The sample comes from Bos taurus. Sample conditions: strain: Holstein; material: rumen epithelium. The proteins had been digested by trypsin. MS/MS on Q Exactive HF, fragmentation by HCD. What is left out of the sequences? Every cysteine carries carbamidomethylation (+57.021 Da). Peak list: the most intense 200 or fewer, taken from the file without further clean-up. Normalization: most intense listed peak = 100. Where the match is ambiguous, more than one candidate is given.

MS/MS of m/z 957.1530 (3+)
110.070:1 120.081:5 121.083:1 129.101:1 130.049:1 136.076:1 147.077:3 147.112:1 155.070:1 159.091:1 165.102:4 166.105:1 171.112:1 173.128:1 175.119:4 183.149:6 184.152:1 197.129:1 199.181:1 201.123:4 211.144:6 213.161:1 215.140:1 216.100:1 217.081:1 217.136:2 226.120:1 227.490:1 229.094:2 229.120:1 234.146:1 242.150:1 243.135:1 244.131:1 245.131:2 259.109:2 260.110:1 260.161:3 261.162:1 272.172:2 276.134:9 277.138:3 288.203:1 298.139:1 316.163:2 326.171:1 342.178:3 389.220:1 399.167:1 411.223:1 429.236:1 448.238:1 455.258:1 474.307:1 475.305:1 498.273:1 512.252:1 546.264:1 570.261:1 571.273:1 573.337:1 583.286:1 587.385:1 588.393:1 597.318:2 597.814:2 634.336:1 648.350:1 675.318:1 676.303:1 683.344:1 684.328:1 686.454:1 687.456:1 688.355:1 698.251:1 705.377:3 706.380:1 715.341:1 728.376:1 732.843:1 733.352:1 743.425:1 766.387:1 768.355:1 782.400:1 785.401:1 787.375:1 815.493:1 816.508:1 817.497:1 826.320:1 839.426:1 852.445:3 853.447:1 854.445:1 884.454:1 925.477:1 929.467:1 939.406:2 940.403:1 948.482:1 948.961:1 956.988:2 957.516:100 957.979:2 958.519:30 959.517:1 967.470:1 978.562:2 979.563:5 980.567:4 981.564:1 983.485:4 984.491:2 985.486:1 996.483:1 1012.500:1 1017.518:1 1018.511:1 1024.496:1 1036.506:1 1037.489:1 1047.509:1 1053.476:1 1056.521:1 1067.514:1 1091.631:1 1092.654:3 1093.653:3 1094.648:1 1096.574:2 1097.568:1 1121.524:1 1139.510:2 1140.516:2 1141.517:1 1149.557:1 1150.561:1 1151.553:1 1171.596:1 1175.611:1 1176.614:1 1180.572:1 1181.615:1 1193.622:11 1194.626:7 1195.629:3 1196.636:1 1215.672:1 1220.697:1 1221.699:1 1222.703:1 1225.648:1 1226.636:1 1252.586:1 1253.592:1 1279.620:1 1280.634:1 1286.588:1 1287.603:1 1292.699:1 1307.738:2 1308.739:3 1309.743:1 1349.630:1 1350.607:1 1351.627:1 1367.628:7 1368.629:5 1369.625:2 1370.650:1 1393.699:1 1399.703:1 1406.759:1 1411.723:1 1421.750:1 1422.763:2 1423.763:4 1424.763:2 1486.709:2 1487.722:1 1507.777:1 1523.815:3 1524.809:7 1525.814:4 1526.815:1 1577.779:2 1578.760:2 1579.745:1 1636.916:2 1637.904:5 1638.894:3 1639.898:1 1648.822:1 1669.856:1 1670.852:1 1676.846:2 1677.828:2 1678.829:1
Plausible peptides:
1. DISILQCHGDLDPLVPLMFGSLTAEK 99%
Mods: only the fixed ones
Intensity explained: 23%
Backbone bonds with an ion: 17 of 25
From protein: Acyl-protein thioesterase 1 (LYPLA1, Q3MHR0)
Residues: 163-188
Species: Bos taurus
Observed mass: 2868.437 Da
Assigned peaks: {"1193.62": "y11", "1194.63": "y11 13C", "1367.63": "b12", "120.08": "immonium F", "1368.63": "b12 13C", "983.49": "y9", "201.12": "a2", "852.45": "y8", "1195.63": "y11 13C2", "705.38": "y7", "1139.51": "b10", "597.32": "y11^2+", "1369.63": "b12 13C2", "984.49": "y9 13C", "316.16": "y6-NH3^2+", "1577.78": "b14", "597.81": "y11^2+ 13C", "1140.52": "b10 13C", "1676.85": "b15", "1096.57": "y10", "229.12": "b2", "1252.59": "b11", "985.49": "y9 13C2", "298.14": "b3-H2O", "853.45": "y8 13C", "570.26": "b10^2+", "326.17": "internal LDP", "1097.57": "y10 13C", "1253.59": "b11 13C", "1350.61": "b12-NH3", "411.22": "b4-H2O", "429.24": "b4", "129.10": "y1-H2O", "684.33": "b12^2+", "706.38": "y7 13C", "448.24": "y4", "1349.63": "b12-H2O", "967.47": "b8", "147.11": "y1", "110.07": "immonium H", "688.36": "y7-NH3", "1196.64": "y11 13C3", "1141.52": "b10 13C2", "1292.70": "y12", "675.32": "b12-H2O^2+", "648.35": "y6", "1175.61": "y11-H2O", "854.45": "y8 13C2", "1121.52": "b10-H2O", "121.08": "immonium F 13C", "1024.50": "b9", "1176.61": "y11-H2O 13C", "732.84": "b13^2+"}